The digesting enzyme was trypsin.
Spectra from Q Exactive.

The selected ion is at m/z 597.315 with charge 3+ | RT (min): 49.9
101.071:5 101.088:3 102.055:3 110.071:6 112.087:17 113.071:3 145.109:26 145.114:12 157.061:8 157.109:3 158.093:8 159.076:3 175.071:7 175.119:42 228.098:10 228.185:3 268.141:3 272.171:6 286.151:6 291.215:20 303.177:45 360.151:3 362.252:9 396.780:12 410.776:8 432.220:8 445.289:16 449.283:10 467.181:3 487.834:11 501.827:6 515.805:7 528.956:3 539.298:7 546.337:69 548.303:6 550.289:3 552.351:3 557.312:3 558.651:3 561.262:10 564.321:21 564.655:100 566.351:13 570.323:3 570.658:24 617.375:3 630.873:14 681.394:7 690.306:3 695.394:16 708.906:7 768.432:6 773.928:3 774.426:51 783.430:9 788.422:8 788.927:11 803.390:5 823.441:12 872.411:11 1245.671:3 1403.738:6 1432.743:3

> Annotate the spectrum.
175.12: y1 +R | 303.18: y2 +Q | 432.22: y3 +E | 561.26: y4 +E | 690.31: y5 +E | 803.39: y6 +L | 410.78: b3^2+ +(itraq4)-MK(itraq4)K(itraq4) | 157.11: y1-H2O | 158.09: y1-NH3 | 286.15: y2-NH3 | 872.41: y7-H3PO4 | 708.91: y9-H3PO4^2+ | 445.29: b4-H3PO4^2+ | 501.83: b5-H3PO4^2+ | 566.35: b6-H3PO4^2+ | 630.87: b7-H3PO4^2+ | 695.39: b8-H3PO4^2+ | 564.66: precursor-H3PO4^3+ | 101.07: Imm-Q | 102.06: Imm-E | 112.09: Imm-R-NH3 | 145.11: intact tag

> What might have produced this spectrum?
1) (itraq4)-MK(itraq4)K(itraq4)S(ph)LEEEQR (confident)

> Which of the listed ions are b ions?
b3.

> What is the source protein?
Rho guanine nucleotide exchange factor 7 (Arhgef7, Q9ES28), residues 827 to 836.

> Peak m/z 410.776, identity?
mz=410.776; ion=b3^2+; description=the first 3 residues (MKK), charge 2+

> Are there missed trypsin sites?
The chain stayed uncut after K2 and K3, which makes 2.